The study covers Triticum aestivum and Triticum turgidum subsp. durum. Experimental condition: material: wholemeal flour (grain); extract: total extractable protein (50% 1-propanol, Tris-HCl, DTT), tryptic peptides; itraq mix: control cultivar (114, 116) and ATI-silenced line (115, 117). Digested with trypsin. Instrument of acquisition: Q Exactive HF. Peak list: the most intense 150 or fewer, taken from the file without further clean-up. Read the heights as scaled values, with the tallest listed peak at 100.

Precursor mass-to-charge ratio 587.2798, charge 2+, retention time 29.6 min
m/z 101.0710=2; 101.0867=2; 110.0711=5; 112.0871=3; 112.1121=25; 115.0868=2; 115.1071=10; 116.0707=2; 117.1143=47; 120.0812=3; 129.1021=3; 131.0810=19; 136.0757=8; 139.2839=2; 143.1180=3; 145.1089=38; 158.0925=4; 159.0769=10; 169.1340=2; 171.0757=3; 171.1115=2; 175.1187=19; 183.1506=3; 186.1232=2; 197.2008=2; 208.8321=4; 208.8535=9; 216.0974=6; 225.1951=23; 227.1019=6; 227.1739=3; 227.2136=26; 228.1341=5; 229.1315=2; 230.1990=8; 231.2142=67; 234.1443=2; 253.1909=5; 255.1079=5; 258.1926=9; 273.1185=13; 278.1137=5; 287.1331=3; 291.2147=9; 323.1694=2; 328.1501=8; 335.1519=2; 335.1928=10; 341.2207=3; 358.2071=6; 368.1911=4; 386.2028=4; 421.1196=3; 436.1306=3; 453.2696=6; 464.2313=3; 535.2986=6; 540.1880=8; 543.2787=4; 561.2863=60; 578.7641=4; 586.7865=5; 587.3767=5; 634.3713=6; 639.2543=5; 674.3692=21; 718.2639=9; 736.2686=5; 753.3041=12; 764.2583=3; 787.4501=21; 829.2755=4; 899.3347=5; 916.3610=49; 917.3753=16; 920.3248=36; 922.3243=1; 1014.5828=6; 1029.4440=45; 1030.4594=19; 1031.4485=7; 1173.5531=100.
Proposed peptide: (itraq4)-IYNVSC(mmts)ER, very high, 99%
PTMs: an iTRAQ 4-plex tag on the N-terminus and methylthio (MMTS) blocking on C6
Elemental formula: C46[13C]3H80N13[15N]O15S2
Calculated mass: 1172.5440 Da
Precursor mass error: +0.9 ppm
Explained intensity: 37%
Bonds covered: 5 of 7
Residues the ladder does not order: S5-E7
Annotation:
  112.09 imm. R-NH3
  115.11 reporter ion
  117.11 reporter ion
  136.08 imm. Y
  145.11 tag ion
  158.09 y1-NH3
  175.12 y1
  230.20 a1
  258.19 b1
  287.13 y2-NH3
  436.13 y3-NH3
  535.30 b3
  540.19 y4
  578.76 p-NH3++
  634.37 b4
  639.25 y5
  736.27 y6-NH3
  753.30 y6
  899.33 y7-NH3
  916.36 y7
  1173.55 p